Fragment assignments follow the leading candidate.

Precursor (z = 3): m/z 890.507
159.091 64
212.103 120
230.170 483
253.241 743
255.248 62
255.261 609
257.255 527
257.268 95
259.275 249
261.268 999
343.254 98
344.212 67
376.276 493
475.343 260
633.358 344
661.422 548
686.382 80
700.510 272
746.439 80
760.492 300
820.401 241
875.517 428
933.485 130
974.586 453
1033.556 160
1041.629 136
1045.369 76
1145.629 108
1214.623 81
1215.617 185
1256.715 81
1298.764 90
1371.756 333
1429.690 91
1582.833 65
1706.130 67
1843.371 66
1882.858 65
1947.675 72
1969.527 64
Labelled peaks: immonium W 159.091, tag ion 230.170, b1 343.254, y1 376.276, y2 475.343, y3 661.422, b8^2 686.382, b2 700.510, y4 760.492, y5 875.517, y6 974.586, b5 1041.629, b7 1256.715, y9 1298.764, b8 1371.756, b10 1582.833
Top hit: [TMT6plex]-LK[TMT6plex]PEDTNDPNIVDVWVK[TMT6plex]
How sure: secure, 99%
Other possibilities: n/a
Chemical formula: C113[13C]12H200N25[15N]3O35 | Bonds covered: 12 of 16

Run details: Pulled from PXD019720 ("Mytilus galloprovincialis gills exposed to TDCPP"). Sample organism: Mytilus galloprovincialis. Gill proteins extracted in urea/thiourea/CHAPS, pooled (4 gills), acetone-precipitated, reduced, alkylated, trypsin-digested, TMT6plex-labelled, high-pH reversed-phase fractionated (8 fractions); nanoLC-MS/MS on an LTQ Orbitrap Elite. Sample details: run type: fraction series; material: gills; mixed conditions: control, solvent control (acetone) and TDCPP 10 µg/L at 7 and 28 days; extract: high pH reversed-phase peptide fraction; fraction: fraction 5. Digestion: trypsin. MS instrument: LTQ Orbitrap Elite.